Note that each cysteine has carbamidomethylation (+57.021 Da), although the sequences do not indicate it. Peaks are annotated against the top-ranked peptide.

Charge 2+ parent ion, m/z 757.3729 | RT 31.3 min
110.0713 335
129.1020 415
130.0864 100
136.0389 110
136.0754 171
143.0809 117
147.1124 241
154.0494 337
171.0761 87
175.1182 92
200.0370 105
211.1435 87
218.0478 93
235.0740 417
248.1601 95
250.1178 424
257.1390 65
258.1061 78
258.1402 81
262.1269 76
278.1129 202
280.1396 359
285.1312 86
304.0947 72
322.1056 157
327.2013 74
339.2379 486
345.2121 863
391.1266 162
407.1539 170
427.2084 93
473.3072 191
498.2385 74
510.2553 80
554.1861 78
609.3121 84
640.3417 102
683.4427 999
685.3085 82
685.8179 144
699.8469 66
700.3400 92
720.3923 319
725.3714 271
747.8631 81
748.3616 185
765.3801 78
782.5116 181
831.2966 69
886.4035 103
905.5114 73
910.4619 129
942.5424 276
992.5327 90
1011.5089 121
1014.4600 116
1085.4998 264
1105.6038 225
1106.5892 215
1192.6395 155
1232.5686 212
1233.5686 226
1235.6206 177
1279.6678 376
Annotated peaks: 129.10 (y1-H2O+) | 130.09 (y1-NH3+) | 136.08 (immonium Y) | 147.11 (y1+) | 171.08 (b2-CH4SO+) | 211.14 (int PL) | 235.07 (b2+) | 248.16 (y2+) | 258.11 (b3-CH4SO+) | 304.09 (b3-H2O+) | 322.11 (b3+) | 327.20 (y3-H2O+) | 339.24 (int PLK) | 345.21 (y3+) | 391.13 (b4-H2O+) | 473.31 (y4+) | 554.19 (b5-H2O+) | 640.34 (y11++) | 683.44 (y6+) | 725.37 (p-CH4SO++) | 748.36 (p-H2O++) | 782.51 (y7+) | 831.30 (b7+) | 942.54 (y8+) | 1105.60 (y9+) | 1192.64 (y10+) | 1279.67 (y11+)
Proposed peptides:
1. SM(+15.99)SSYCVPLKPTK [near certain, 99%]
Monoisotopic mass: 1512.7316 Da | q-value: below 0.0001 | Taxon: Nasonia vitripennis | Observed mass: 1512.731 Da | Stretches of unproven order: S1-M2, P8-L9

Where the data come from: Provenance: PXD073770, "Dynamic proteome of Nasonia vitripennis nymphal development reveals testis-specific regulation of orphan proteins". The sample was taken from Nasonia vitripennis. Protease for the digest: trypsin. Spectra were acquired on Q Exactive HF.